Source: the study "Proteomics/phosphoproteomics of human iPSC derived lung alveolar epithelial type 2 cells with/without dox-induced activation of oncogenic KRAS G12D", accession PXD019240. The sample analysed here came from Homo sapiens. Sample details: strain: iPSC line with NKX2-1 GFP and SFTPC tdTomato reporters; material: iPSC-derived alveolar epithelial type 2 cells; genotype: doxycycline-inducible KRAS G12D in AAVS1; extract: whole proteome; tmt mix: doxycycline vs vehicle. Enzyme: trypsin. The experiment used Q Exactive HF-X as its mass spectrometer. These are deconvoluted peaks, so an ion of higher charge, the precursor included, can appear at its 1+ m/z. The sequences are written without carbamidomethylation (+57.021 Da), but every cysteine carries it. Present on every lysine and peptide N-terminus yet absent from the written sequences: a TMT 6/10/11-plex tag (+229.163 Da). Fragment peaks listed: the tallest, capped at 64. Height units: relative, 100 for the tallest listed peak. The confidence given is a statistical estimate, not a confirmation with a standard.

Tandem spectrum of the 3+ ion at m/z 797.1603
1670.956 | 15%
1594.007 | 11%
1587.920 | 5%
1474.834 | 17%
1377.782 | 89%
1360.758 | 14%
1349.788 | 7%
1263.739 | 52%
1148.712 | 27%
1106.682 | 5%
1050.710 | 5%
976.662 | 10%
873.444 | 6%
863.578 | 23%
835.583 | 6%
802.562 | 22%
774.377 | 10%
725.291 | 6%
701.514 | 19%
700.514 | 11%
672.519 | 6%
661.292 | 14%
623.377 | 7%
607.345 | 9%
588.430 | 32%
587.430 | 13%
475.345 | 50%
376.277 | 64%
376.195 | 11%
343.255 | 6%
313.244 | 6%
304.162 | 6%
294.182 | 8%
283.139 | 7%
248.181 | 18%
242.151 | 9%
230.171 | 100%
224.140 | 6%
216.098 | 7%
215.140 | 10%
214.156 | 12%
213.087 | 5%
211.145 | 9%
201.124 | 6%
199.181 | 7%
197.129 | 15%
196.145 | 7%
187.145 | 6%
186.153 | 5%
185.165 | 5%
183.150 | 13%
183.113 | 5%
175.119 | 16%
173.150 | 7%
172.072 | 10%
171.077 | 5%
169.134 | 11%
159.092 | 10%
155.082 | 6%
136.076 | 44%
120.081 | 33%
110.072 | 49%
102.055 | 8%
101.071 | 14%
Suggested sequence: KIYIGDDNPLTLIVK
Posterior probability: 99%
Mods: only the fixed ones
Elemental formula: C103[13C]12H192N21[15N]3O29
Theoretical neutral mass: 2388.4601 Da
Precursor mass error: -0.4 ppm
Intensity explained: 64%
Bonds covered: 13 of 14
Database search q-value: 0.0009
From protein: Integrin alpha-V (ITGAV, P06756)
Position in protein: 646-660
Order taken from the database: G5-D6
Matched peaks:
* 136.076 = immonium Y
* 183.150 = int. PL-CO
* 187.145 = int. LT-CO
* 197.129 = int. LT-H2O
* 211.145 = int. PL
* 215.140 = int. LT
* 230.171 = cleaved tag
* 376.277 = y1
* 475.345 = y2
* 587.430 = b1
* 588.430 = y3
* 672.519 = a2
* 700.514 = b2
* 701.514 = y4
* 802.562 = y5
* 835.583 = a3
* 863.578 = b3
* 976.662 = b4
* 1148.712 = b6
* 1263.739 = b7
* 1349.788 = a8
* 1360.758 = b8-NH3
* 1377.782 = b8
* 1474.834 = b9
* 1587.920 = b10
* 1670.956 = b11-H2O